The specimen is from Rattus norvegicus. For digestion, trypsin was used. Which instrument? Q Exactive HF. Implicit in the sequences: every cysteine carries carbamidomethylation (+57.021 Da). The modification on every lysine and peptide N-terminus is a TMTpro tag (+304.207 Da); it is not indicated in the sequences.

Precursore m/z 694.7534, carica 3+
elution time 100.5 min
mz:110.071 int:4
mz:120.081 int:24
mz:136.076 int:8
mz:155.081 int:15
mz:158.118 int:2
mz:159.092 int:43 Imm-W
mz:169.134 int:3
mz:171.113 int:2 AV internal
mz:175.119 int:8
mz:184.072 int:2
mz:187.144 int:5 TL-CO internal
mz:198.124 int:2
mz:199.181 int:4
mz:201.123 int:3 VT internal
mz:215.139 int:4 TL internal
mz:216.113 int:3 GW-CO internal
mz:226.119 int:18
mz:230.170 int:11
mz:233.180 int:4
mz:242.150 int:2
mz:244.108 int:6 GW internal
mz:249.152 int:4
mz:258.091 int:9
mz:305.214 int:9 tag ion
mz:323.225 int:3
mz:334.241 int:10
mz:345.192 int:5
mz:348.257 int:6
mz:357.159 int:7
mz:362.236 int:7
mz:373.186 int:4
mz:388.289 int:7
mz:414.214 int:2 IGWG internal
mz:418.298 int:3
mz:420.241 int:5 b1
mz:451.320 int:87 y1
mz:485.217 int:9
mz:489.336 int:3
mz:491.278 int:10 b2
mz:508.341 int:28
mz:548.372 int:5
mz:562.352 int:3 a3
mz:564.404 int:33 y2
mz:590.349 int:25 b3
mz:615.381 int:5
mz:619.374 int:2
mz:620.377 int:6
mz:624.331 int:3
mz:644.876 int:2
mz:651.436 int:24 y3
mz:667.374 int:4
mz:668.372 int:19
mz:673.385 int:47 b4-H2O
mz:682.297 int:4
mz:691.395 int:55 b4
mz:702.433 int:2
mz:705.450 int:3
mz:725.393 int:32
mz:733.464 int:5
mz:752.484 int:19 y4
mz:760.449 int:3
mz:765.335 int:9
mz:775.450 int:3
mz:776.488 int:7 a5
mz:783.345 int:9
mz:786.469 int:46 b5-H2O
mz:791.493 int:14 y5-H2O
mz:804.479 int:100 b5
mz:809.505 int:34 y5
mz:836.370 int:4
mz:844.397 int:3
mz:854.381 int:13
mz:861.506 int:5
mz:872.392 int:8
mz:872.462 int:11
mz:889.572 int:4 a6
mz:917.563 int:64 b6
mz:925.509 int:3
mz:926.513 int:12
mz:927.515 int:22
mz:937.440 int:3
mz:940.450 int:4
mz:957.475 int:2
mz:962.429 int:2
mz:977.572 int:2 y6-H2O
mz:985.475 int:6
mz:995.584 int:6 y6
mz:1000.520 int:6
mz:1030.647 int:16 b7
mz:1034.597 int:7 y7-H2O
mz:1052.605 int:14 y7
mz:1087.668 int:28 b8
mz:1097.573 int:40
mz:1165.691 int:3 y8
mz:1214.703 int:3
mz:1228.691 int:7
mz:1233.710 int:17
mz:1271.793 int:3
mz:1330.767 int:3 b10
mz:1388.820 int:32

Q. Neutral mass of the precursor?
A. By the relation M = (m/z − 1.00728) × 3, M is 2081.238 Da.

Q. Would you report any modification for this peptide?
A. No.

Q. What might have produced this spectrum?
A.
#1 DAVTLIIGWGTSIK, firm

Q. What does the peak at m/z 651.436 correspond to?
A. That's y3 at m/z 651.436, in other words the last 3 residues (SIK), charge 1+.

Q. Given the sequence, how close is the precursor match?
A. theoretical_mz=694.7533; error=+0.1 ppm.